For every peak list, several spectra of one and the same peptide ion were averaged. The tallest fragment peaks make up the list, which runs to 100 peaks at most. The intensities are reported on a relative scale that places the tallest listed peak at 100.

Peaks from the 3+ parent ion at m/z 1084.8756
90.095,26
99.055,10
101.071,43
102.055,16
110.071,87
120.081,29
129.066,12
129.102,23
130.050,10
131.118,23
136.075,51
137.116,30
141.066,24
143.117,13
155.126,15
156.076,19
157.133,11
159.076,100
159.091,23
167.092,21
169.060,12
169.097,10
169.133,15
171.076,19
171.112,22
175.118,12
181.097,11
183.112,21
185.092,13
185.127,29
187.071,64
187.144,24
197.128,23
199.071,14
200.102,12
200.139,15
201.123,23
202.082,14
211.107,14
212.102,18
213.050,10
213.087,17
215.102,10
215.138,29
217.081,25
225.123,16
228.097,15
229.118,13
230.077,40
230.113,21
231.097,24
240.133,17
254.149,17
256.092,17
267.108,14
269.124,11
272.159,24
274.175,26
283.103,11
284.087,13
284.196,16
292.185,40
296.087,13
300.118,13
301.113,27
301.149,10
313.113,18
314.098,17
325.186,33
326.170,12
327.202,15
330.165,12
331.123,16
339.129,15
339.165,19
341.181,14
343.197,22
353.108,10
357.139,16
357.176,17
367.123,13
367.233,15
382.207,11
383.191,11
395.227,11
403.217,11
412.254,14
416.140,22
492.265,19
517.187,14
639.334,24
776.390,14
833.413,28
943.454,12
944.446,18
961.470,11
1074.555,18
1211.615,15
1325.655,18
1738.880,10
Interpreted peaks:
m/z 155.126: y1 +K(+8)
m/z 292.185: y2 +H
m/z 492.265: y4 +AE
m/z 639.334: y5 +F
m/z 776.390: y6 +H
m/z 833.413: y7 +G
m/z 961.470: y8 +Q
m/z 1074.555: y9 +L
m/z 1211.615: y10 +H
m/z 1325.655: y11 +N
m/z 1738.880: y15
m/z 187.071: b2 +DA
m/z 301.113: b3 +N
m/z 416.140: b4 +D
m/z 517.187: b5 +T
m/z 137.116: y1-H2O
m/z 274.175: y2-H2O
m/z 403.217: y3-H2O
m/z 943.454: y8-H2O
m/z 944.446: y8-NH3
m/z 169.060: b2-H2O
m/z 283.103: b3-H2O
m/z 284.087: b3-NH3
m/z 159.076: a2
m/z 284.196: internal-VAL
m/z 301.149: internal-TAQ
m/z 313.113: internal-NDT-H2O
m/z 327.202: internal-VQV
m/z 330.165: internal-TEV
m/z 331.123: internal-NDT
m/z 339.165: internal-EVQ-H2O
m/z 357.176: internal-EVQ
m/z 412.254: internal-QVAL
m/z 101.071: immonium Q
m/z 102.055: immonium E
m/z 110.071: immonium H
m/z 120.081: immonium F
Interpretation: DANDTGSTEVQVALLTAQINHLQGHFAEHK(+8) (prob. 99%)
Modified residues: a heavy SILAC label on K30; Chemical formula: C133[13C]6H218N40[15N]2O48; Intensity explained: 44%; Backbone bonds with an ion: 15 of 29; Protein match: Small ribosomal subunit protein uS15 (rpsO, P0ADZ4); Protein positions: 18-47; Species: Escherichia coli

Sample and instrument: In terms of species, the sample is from Escherichia coli. Tandem mass spectra were obtained by HCD.